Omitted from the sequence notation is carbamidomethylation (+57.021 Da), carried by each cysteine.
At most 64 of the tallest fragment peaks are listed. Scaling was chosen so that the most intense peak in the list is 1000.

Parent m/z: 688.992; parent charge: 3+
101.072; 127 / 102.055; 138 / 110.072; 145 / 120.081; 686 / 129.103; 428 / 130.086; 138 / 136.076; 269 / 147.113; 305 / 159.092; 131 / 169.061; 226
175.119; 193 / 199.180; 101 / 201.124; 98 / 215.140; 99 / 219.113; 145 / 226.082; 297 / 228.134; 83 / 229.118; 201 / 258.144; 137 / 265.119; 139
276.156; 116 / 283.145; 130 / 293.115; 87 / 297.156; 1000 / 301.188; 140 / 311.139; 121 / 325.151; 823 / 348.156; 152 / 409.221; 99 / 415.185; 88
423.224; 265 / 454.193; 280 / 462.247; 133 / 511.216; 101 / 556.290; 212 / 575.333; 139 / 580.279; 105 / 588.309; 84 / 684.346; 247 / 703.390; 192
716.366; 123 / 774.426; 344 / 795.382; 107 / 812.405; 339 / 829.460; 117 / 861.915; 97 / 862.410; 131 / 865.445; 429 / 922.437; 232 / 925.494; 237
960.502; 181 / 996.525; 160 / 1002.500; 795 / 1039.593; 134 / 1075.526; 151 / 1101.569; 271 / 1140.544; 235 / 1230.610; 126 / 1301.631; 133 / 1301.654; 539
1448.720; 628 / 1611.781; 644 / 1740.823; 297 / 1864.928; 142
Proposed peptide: AN(-nh3)GVEYFAEVHSQQVFEK (prob. 0.70)
Assigned peaks: 101.072 Imm-Q | 102.055 Imm-E | 110.072 Imm-H | 120.081 Imm-F | 129.103 y1-H2O | 130.086 y1-NH3 | 136.076 Imm-Y | 147.113 y1 | 169.061 b2 | 201.124 internal-VE-CO | 219.113 internal-FA | 226.082 b3 | 228.134 internal-QV | 229.118 internal-VE | 258.144 y2-H2O | 265.119 internal-EY-CO | 276.156 y2 | 283.145 internal-YF-CO | 293.115 internal-EY | 297.156 a4 | 311.139 internal-YF | 325.151 b4 | 348.156 internal-FAE | 423.224 y3 | 454.193 b5 | 511.216 internal-EYFA | 861.915 y14-H2O^2 | 862.410 y14-NH3^2 | 865.445 y7 | 1002.500 y8 | 1101.569 y9 | 1230.610 y10 | 1301.654 y11 | 1448.720 y12 | 1611.781 y13 | 1740.823 y14

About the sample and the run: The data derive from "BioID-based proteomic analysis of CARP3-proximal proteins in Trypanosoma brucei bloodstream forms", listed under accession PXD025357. This one is from Trypanosoma brucei. Sample details: material: cells; time: bloodstream form. The peptides result from digestion with trypsin. Instrument = Q Exactive. Note that fragments of known charge are reported as if singly charged.